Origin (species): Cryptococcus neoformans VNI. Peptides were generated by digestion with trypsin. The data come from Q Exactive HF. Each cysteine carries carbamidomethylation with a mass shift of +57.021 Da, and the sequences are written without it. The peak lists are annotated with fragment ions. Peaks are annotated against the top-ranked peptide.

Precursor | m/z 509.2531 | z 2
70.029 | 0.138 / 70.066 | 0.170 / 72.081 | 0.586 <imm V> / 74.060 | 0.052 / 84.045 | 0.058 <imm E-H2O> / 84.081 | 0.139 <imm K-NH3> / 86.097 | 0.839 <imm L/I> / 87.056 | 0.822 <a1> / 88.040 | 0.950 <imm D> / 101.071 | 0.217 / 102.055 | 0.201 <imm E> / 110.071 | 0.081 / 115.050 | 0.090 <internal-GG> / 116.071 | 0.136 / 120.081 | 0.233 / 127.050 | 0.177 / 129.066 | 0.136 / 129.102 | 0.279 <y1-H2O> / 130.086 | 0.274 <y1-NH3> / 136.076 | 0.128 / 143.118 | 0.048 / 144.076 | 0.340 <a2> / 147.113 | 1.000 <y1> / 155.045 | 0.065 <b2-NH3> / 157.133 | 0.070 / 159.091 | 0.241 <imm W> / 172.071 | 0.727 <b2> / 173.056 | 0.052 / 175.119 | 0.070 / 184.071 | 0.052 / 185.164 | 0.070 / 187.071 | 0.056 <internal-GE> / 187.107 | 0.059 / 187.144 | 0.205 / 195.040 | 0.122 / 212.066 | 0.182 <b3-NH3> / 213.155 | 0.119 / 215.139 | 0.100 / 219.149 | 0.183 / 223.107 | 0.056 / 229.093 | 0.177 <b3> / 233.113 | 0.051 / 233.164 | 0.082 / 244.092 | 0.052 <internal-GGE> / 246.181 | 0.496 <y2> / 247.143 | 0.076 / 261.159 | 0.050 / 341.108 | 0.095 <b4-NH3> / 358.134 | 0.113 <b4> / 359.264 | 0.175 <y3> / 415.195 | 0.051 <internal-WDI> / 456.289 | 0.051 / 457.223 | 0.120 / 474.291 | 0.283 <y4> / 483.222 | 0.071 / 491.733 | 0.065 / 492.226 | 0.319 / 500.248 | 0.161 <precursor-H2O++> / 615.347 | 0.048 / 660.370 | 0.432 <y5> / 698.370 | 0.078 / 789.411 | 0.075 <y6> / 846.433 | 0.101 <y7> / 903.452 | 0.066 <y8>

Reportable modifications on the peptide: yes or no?
No, none.

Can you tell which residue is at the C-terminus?
The residue is lysine (K).

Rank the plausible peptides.
NGGEWDIVK
Probability correct: 0.99

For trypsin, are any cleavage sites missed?
Missed cleavages: none.

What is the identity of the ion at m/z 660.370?
m/z: 660.370 | Ion: y5 | Description: the last 5 residues (WDIVK), charge 1+

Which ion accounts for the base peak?
m/z 147.113 is due to y1, that is, the last residue (K), charge 1+.